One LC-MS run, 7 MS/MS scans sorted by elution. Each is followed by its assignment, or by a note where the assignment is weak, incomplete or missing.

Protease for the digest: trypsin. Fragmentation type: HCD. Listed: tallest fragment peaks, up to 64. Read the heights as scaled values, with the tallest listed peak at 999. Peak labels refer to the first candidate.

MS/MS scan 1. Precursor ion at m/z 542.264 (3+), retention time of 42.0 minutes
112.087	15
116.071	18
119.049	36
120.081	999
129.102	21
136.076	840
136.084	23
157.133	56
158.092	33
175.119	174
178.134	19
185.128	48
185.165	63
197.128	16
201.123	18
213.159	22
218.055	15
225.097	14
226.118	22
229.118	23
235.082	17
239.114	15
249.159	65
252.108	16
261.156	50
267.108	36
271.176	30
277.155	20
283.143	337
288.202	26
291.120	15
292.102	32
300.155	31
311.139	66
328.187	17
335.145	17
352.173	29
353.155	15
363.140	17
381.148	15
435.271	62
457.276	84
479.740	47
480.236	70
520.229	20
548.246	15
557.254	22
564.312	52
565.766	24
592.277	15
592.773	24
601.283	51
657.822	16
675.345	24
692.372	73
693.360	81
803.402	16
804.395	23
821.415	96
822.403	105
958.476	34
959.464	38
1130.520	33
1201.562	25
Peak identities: y1 at 175.119; y2 at 288.202; y3 at 435.271; y4 at 564.312; y5 at 692.372; y6 at 821.415; y7 at 958.476; y7++ at 479.740; y9 at 1130.520; y9++ at 565.766; y10 at 1201.562; y10++ at 601.283; y11++ at 657.822; b2 at 311.139; y1-NH3 at 158.092; y2-NH3 at 271.176; y5-NH3 at 675.345; y6-H2O at 803.402; y6-NH3 at 804.395; y9-NH3++ at 557.254; y10-H2O++ at 592.277; y10-NH3++ at 592.773; a2 at 283.143; int LA-CO at 157.133; int LA at 185.128; int HE-CO at 239.114; int YL-CO at 249.159; int HE at 267.108; int YL at 277.155; int AGN(deam)H at 381.148; R-NH3 immonium at 112.087; F immonium at 120.081; Y immonium at 136.076
Peptide: FYLAGN(deam)HEQEFLR
Confidence: very likely, 95%

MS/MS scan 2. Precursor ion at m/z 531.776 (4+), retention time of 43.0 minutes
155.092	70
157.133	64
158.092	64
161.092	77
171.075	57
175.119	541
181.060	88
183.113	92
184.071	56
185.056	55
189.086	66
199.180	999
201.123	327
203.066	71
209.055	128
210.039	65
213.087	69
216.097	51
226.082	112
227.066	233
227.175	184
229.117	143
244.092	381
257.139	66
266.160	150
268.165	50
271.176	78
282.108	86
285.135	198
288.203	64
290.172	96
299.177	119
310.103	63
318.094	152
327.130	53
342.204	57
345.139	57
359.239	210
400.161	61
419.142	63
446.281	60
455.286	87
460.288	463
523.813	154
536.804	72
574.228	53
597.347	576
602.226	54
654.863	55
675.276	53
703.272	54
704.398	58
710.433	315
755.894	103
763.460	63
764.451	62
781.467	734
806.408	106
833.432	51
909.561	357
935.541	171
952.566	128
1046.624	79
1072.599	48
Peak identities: nothing assigned
Peptide: no peptide assigned

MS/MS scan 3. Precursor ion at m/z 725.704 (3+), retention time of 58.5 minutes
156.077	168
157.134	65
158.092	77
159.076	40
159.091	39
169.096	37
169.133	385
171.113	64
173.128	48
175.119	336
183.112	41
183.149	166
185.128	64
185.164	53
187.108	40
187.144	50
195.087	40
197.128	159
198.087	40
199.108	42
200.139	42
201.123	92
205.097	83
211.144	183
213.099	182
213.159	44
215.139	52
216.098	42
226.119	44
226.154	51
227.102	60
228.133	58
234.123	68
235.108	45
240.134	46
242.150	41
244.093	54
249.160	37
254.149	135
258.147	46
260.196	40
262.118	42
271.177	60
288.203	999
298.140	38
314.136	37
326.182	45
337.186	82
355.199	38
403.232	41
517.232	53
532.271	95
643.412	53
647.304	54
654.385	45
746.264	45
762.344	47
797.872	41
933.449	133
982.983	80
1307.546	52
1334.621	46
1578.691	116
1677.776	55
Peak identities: y1 at 175.119; y2 at 288.203; y3 at 403.232; y4 at 532.271; y5 at 647.304; y8++ at 517.232; y12++ at 762.344; y13++ at 797.872; y16++ at 933.449; y17++ at 982.983; b2 at 211.144; y1-NH3 at 158.092; y2-NH3 at 271.177; a2 at 183.149; int IA-CO at 157.134; int GT at 159.076; int PV-CO at 169.133; int IA at 185.128; int LV-CO at 185.164; int TI-CO at 187.144; int PV at 197.128; int LV at 213.159; int TI at 215.139; int AY at 235.108; int VGT-H2O at 240.134; int PVG at 254.149; int VGT at 258.147; int PVGT at 355.199
Peptide: LPVGTIAYLVN(deam)RDDDEDLR
Confidence: very likely, 95%

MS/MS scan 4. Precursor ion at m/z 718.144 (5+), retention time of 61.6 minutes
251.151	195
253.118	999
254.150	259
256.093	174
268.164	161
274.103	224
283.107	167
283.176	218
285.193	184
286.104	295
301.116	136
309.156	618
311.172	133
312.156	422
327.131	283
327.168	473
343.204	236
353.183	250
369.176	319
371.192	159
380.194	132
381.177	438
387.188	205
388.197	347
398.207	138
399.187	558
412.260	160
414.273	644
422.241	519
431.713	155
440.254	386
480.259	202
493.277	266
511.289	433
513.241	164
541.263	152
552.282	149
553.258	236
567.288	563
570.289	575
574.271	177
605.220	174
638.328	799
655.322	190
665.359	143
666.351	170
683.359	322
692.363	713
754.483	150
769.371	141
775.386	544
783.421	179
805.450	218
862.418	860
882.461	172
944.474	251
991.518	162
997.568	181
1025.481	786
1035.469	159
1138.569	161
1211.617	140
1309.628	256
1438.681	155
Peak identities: y4 at 480.259; y5 at 567.288; y6 at 638.328; y7 at 775.386; y7++ at 388.197; y8 at 862.418; y8++ at 431.713; y9 at 1025.481; y9++ at 513.241; y10 at 1138.569; y10+++ at 380.194; y12 at 1309.628; y12++ at 655.322; y13 at 1438.681; int GPV at 254.150; int EGN-H2O at 283.107; int EGN at 301.116; int GGPV at 311.172; int PVD at 312.156; int PDN at 327.131; int GPVD at 369.176; int PDNYD at 605.220
Peptide: LGGPVDVLHIDAHPDNYDAFEGNIYSHASSFAR as its M+2 isotope
Confidence: very likely, 90%

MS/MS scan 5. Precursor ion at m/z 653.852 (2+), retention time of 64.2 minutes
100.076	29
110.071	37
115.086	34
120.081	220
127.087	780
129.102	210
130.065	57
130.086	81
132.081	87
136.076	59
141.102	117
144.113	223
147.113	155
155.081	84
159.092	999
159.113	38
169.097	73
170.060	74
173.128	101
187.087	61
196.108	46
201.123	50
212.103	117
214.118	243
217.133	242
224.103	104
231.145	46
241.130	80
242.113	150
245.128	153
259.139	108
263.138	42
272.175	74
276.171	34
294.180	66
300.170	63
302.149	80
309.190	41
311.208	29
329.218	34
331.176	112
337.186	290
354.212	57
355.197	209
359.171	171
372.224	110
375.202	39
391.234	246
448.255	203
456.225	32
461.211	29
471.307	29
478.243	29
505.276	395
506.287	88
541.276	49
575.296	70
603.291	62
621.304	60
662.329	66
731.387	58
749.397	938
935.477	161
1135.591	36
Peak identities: y1 at 147.113; y2 at 294.180; y3 at 391.234; y4 at 448.255; y5 at 505.276; y7 at 749.397; y7++ at 375.202; y8 at 935.477; y10 at 1135.591; b2 at 259.139; b3 at 372.224; y1-H2O at 129.102; y1-NH3 at 130.086; y2-H2O at 276.171; b2-H2O at 241.130; b2-NH3 at 242.113; b3-H2O at 354.212; b3-NH3 at 355.197; b4-NH3 at 541.276; a1 at 144.113; a2 at 231.145; int GP-CO at 127.087; int GP at 155.081; int SL-CO at 173.128; int SL at 201.123; int GGP at 212.103; int PF-CO at 217.133; int PF at 245.128; int LW-CO at 272.175; int LW at 300.170; int PFG at 302.149; int PFGG at 359.171; int PFGGP at 456.225; int PFGGPF at 603.291; F immonium at 120.081; W immonium at 159.092
Peptide: K(carb)SLWPFGGPFK
Confidence: toss-up, 60%
Alternatives: (carb)-KSLWPFGGPFK - long shot, 30%

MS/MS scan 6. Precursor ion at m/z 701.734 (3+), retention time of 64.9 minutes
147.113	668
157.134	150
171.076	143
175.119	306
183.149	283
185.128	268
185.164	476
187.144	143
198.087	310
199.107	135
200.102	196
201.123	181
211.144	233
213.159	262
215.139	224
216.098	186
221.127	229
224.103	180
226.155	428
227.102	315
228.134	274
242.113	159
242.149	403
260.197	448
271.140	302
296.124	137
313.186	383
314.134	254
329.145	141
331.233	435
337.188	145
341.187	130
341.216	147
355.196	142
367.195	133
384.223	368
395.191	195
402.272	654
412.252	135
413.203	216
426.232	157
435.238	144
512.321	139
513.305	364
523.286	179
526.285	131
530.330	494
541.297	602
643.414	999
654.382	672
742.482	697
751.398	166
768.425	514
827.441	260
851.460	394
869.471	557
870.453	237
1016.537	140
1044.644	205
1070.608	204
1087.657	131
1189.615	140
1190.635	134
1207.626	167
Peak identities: nothing assigned
Peptide: no reliable match

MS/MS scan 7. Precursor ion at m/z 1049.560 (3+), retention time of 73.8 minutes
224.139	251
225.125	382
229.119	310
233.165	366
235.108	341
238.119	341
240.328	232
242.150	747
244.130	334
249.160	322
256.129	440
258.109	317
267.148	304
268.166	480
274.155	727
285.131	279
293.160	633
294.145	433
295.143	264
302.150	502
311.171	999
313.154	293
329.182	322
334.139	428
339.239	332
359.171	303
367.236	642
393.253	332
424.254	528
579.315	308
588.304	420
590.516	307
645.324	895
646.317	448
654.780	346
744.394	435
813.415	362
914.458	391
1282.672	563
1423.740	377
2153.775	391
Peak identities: y3 at 393.253; y5 at 579.315; y7 at 813.415; y8 at 914.458; y12 at 1282.672; b2 at 242.150; b3 at 329.182; b2-H2O at 224.139; b2-NH3 at 225.125; b3-H2O at 311.171; b4-H2O at 424.254; int PAS-H2O at 238.119; int PAS at 256.129; int LPG at 268.166; int FAD at 334.139; int PGLV at 367.236
Peptide: QISLPGLVVFHQLDVTDPASITSFADFVK as its M+2 isotope
Confidence: very likely, 90%